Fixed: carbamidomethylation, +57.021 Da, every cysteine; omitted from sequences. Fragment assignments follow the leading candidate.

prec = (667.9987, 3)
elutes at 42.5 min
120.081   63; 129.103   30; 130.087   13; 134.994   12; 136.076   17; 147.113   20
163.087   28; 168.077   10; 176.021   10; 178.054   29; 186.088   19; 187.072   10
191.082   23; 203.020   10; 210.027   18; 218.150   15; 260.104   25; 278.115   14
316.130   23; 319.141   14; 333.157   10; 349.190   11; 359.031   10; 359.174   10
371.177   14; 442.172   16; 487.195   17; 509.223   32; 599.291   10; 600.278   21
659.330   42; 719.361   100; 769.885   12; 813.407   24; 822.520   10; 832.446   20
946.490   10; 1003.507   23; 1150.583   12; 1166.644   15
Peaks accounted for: 147.113 y1; 1166.644 y11; 769.885 y15^2+; 813.407 y16^2+; 191.082 b1; 278.115 b2; 129.103 y1-H2O; 130.087 y1-NH3; 260.104 b2-H2O; 359.174 b3-H2O; 163.087 a1; 349.190 a3; 120.081 F immonium; 136.076 Y immonium
First choice: [Carbamyl]-FSVSGEGEGDATYGKLTLK, probability 0.40
Precursor neutral mass: 2000.974 Da

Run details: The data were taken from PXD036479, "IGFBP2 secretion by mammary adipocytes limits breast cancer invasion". The specimen is from Homo sapiens. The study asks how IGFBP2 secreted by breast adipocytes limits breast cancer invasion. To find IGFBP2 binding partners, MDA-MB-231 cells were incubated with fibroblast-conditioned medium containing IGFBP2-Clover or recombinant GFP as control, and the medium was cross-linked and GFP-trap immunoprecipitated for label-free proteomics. Sample details: material: conditioned medium; extract: GFP-trap immunoprecipitation after DTBP cross-linking. Protease for the digest: trypsin. The measurements used Q Exactive HF as the mass spectrometer and HCD for fragmentation.